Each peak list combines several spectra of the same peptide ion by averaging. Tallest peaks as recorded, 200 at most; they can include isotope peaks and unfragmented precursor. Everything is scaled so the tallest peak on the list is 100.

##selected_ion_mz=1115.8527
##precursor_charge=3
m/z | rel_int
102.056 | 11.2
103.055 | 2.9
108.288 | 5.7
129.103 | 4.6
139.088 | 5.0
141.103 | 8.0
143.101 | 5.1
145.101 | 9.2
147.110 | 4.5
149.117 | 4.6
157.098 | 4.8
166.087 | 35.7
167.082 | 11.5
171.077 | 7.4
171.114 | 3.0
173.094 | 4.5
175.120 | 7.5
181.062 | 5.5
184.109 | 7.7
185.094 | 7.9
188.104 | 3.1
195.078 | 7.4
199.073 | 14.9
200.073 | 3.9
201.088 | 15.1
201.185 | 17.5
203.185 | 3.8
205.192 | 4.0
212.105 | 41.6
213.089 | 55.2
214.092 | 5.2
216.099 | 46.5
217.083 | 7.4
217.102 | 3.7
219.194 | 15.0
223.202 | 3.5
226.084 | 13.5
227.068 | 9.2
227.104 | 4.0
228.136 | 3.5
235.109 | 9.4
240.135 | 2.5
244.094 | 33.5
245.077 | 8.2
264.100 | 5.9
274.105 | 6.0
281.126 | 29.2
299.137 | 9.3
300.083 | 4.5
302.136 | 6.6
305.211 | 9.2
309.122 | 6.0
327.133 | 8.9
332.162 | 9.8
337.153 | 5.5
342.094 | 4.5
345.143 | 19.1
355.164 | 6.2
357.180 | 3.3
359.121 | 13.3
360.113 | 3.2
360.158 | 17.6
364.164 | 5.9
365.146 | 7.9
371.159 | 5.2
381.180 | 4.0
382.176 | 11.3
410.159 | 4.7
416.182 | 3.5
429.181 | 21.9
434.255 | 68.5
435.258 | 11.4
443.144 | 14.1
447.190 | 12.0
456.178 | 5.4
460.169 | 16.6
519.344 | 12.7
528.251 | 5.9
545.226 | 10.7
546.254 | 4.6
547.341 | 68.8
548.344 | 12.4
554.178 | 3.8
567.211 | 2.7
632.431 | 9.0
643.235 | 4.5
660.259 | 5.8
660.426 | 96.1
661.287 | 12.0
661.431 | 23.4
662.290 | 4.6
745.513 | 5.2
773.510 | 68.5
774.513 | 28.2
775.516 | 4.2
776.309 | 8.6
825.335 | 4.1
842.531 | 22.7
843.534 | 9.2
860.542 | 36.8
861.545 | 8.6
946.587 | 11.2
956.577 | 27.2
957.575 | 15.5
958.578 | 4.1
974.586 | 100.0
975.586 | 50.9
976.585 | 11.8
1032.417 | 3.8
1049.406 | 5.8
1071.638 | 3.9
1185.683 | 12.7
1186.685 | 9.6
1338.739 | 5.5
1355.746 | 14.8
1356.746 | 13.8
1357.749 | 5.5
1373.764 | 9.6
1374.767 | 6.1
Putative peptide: [iTRAQ8plex]-ELLLSNPNSTPDFSVDDSEGVAETNEDF
Confidence in the match: 90%
Molecular formula: C136[13C]7H217N34[15N]O57
Intensity explained: 81%
Bond coverage: 12 of 27
Protein: Protein RecA (recA, P0A7G6)
Location: 326-353
Organism: Escherichia coli
Residues whose order the peaks leave open: S9-T10, P11-V21, A22-N25, E26-D27
Annotated peaks: y1 (166.09), y3 (410.16), y7 (825.34), b1 (434.26), b2 (547.34), b3 (660.43), b4 (773.51), b5 (860.54), b6 (974.59), b7 (1071.64), b8 (1185.68), b10 (1373.76), b5-H2O (842.53), b6-H2O (956.58), b10-H2O (1355.75), a2 (519.34), a3 (632.43), a4 (745.51), a6 (946.59), int GV-CO (129.10), int GV (157.10), int VA (171.11), int AE-CO (173.09), int NP-CO (184.11), int PD-CO (185.09), int TN-CO (188.10), int SE-H2O (199.07), int AE (201.09), int NP (212.11), int PD (213.09), int TN (216.10), int SE (217.08), int FS-H2O (217.10), int NE-H2O (226.08), int ED-H2O (227.07), int GVA (228.14), int FS (235.11), int NE (244.09), int ED (245.08), int SEG (274.11), int SNP-H2O (281.13), int SNP (299.14), int SVD (302.14), int ETN-H2O (327.13), int ETN (345.14), int EGVA (357.18), int NED (359.12), int PDF (360.16), int AETN (416.18), int PDFS (447.19), int TNED (460.17), int PDFSV (546.25), int PDFSVD (661.29), immonium E (102.06), tag ion (305.21), int SE-H2O isotope (200.07), int PD isotope (214.09), b1 isotope (435.26), b2 isotope (548.34), b3 isotope (661.43), int PDFSVD isotope (662.29), b4 isotope (774.51), b4 2nd isotope (775.52), b5-H2O isotope (843.53), b5 isotope (861.55), b6-H2O isotope (957.58), b6-H2O 2nd isotope (958.58), b6 isotope (975.59), b6 2nd isotope (976.59), b8 isotope (1186.69), b10-H2O isotope (1356.75), b10-H2O 2nd isotope (1357.75), b10 isotope (1374.77)

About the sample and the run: Material from Escherichia coli was analysed. Precursor fragmentation: HCD.